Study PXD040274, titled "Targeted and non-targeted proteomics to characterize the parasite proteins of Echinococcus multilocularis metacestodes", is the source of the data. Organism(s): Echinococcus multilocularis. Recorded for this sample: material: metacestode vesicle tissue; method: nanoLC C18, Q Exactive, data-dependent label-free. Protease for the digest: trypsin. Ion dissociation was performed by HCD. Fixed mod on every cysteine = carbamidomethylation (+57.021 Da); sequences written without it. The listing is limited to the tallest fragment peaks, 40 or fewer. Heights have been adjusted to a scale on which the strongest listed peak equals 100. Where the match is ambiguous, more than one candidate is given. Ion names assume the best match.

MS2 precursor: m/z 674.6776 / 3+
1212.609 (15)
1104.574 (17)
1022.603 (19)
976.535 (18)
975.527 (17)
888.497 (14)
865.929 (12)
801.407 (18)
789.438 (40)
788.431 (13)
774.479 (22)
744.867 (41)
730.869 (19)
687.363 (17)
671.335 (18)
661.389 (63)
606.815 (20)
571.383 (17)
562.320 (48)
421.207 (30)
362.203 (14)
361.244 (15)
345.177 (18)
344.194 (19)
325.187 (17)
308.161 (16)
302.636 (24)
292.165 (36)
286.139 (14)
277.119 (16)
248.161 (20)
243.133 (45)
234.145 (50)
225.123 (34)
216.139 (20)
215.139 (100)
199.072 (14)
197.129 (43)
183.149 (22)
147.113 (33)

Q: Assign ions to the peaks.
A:
* 147.113 = y1
* 234.145 = y2
* 362.203 = y3
* 562.320 = y5
* 661.389 = y6
* 774.479 = y7
* 1212.609 = y11
* 606.815 = y11++
* 671.335 = y12++
* 744.867 = y13++
* 801.407 = y14++
* 865.929 = y15++
* 292.165 = b2
* 421.207 = b3
* 344.194 = y3-H2O
* 345.177 = y3-NH3
* 215.139 = int. EL-CO
* 225.123 = int. EL-H2O
* 243.133 = int. EL
* 277.119 = int. FE

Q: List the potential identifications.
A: YKELFEGEDHIVSLQSK
P(correct): 99%
Lower-ranked matches: none close